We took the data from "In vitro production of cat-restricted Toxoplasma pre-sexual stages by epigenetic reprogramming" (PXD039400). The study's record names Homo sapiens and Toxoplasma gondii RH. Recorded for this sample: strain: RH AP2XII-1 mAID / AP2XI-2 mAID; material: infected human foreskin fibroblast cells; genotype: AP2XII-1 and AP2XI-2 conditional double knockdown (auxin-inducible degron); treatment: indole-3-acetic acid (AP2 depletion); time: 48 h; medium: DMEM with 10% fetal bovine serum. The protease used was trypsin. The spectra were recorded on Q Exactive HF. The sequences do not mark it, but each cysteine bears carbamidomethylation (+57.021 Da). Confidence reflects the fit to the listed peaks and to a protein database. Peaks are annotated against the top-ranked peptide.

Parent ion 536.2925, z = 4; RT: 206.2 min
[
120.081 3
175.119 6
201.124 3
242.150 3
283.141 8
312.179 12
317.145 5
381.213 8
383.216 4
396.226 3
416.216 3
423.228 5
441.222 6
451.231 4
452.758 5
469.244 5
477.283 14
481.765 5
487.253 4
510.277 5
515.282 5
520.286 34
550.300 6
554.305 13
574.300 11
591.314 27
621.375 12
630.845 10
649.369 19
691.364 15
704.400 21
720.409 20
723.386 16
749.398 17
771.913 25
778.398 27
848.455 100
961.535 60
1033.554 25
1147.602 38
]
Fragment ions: y1 +R = 175.119, y2 +H = 312.179, y3 +E = 441.222, y4 +L = 554.305, y5 +H = 691.364, y6 +S = 778.398, y8++ +LA = 481.765, y9 +A = 1033.554, y10 +N = 1147.602, y10++ = 574.300, y11++ +L = 630.845, y13++ +GQ = 723.386, y14++ +P = 771.913, b4 = 317.145, b5 +V = 416.216, b6 +A = 487.253, b6-H2O = 469.244, AAV internal = 242.150, PGQ internal = 283.141, LPGQ internal = 396.226
Proposed peptide: SSAAVALPGQLNALASHLEHR
Certainty: 0.99
Modified residues: none
Chemical formula: C92H152N30O29
Monoisotopic mass: 2141.1341 Da
Mass error: +3.1 ppm
Intensity explained: 39%
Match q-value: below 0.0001
Source protein: 1,4-alpha-glucan branching enzyme (BN1205_038560, B9QKN1)
Organism: Toxoplasma gondii
Observed mass: 2141.141 Da